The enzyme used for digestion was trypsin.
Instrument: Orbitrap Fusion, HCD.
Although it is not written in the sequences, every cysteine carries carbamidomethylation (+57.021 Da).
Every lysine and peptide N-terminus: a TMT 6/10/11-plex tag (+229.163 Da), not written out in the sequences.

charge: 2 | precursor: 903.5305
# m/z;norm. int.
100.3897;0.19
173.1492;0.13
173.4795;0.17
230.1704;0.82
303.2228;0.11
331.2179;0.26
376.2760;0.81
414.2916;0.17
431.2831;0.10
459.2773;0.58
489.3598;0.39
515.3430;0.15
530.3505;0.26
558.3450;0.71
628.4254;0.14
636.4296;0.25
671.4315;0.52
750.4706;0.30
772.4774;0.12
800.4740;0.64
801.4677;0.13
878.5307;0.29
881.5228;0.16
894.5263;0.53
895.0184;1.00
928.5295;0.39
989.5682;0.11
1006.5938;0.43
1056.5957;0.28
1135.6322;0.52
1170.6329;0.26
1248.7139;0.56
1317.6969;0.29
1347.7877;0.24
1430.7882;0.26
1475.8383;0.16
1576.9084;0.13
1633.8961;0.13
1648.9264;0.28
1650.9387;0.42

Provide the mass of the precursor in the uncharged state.
1805.046 Da, i.e. (m/z − 1.00728) × 2.

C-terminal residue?
Lysine [K].

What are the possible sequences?
TQVLEQQNFLK
Est. probability: 0.99

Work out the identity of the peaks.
[(230.1704, "whole tag"), (303.2228, "a1"), (331.2179, "b1"), (376.2760, "y1"), (431.2831, "a2"), (459.2773, "b2"), (489.3598, "y2"), (530.3505, "a3"), (558.3450, "b3"), (636.4296, "y3"), (671.4315, "b4"), (750.4706, "y4"), (772.4774, "a5"), (800.4740, "b5"), (878.5307, "y5"), (894.5263, "precursor-H2O++"), (895.0184, "precursor-NH3++"), (928.5295, "b6"), (989.5682, "y6-NH3"), (1006.5938, "y6"), (1056.5957, "b7"), (1135.6322, "y7"), (1170.6329, "b8"), (1248.7139, "y8"), (1317.6969, "b9"), (1347.7877, "y9"), (1430.7882, "b10"), (1475.8383, "y10")]